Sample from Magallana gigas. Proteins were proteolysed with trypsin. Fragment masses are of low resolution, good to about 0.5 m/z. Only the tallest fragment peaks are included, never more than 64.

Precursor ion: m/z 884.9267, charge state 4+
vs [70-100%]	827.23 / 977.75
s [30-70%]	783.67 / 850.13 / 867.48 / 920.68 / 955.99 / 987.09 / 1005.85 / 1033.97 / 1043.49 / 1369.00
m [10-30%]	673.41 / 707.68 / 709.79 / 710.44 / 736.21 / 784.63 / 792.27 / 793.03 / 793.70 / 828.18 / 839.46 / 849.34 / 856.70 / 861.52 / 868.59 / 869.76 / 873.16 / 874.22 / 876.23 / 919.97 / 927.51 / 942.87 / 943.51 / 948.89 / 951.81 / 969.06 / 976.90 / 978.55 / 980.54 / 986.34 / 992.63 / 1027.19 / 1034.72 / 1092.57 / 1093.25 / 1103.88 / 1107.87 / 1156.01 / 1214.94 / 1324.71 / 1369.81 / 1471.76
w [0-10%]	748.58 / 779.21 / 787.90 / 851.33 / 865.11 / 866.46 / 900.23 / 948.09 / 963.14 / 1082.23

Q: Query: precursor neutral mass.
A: Evaluating 4 × (m/z − 1.00728) gives 3535.678 Da.

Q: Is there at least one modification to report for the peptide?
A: Modifications to report: none.

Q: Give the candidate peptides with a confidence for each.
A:
#1 DFFLGELEDKEFIDWSFFEDLLKPSGQER, firm

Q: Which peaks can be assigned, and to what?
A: 977.75: y16 2+ | 827.23: y14 2+ | 1005.85: y25 3+ | 850.13: b14 2+ | 1033.97: y17 2+ | 1369.00: b22 2+ | 1043.49: y26 3+ | 673.41: y6 | 919.97: y15 2+ | 942.87: b15 2+ | 1107.87: y18 2+

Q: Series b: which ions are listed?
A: b14, b15 and b22.

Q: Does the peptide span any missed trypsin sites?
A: Yes; the enzyme missed 1, after K10.